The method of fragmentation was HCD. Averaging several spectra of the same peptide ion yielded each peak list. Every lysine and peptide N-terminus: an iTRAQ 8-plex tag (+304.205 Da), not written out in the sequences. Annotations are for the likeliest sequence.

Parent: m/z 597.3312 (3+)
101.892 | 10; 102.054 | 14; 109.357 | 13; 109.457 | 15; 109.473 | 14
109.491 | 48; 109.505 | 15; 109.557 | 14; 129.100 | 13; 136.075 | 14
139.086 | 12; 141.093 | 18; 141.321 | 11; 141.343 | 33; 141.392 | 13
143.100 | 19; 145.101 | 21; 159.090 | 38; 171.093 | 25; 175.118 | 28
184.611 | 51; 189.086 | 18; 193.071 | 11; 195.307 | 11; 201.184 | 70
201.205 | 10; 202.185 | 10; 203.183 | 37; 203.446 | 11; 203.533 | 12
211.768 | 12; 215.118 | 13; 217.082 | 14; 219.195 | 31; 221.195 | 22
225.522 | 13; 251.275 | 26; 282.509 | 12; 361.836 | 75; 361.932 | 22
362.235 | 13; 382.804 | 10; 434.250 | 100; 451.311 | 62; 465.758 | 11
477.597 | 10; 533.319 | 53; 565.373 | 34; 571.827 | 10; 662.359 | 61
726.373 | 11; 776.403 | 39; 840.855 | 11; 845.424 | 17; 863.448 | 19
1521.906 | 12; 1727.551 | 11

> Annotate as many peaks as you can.
451.311 y1 +K, 434.250 b1 +E, 533.319 b2 +V, 662.359 b3 +E, 776.403 b4 +N, 845.424 b5-18, 102.054 imm. E

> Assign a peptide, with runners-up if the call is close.
EVENSISEFK
ID confidence: very strong
Competing matches: none